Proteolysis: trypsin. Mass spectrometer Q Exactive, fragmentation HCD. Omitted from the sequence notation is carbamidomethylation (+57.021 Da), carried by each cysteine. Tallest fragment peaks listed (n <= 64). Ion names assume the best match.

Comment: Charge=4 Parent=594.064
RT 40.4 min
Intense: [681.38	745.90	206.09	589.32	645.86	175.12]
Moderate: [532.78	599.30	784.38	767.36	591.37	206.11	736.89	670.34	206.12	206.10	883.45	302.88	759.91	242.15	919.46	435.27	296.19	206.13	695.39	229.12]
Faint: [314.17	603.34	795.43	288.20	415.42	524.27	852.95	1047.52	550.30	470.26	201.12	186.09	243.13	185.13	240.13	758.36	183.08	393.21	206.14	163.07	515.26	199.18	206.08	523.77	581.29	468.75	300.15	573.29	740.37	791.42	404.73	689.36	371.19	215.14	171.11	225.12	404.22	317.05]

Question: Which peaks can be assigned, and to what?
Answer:
175.12	y1 +R
591.37	y4 +FLR
296.19	y4^2+
404.22	y6^2+ +TD
468.75	y7^2+ +E
532.78	y8^2+ +Q
589.32	y9^2+ +I
393.21	y9^3+
645.86	y10^2+ +L
681.38	y11^2+ +A
745.90	y12^2+ +E
795.43	y13^2+ +V
740.37	y19^3+
242.15	b2 +[Delta:H(2)C(2)]-KS
470.26	b4 +DL
599.30	b5 +E
300.15	b5^2+
670.34	b6 +A
784.38	b7 +N
883.45	b8 +V
689.36	y5-NH3
919.46	y7-NH3
1047.52	y8-NH3
523.77	y8-H2O^2+
524.27	y8-NH3^2+
736.89	y12-H2O^2+
225.12	b2-NH3
581.29	b5-H2O
767.36	b7-NH3
185.13	internal-AL
186.09	internal-AN
201.12	internal-DL-CO
215.14	internal-LE-CO
229.12	internal-DL
243.13	internal-LE
314.17	internal-LEA
371.19	internal-IQE

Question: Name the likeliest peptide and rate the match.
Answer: [Delta:H(2)C(2)]-KSDLEANVEALIQETDFLRR, high, 85%; else something else, very low, 15%

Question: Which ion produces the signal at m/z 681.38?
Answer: The ion observed at m/z 681.38 is y11^2+. It represents the last 11 residues (ALIQETDFLRR), charge 2+.

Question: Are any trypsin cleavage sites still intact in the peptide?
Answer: 2; cleavage was missed after K1 and R19.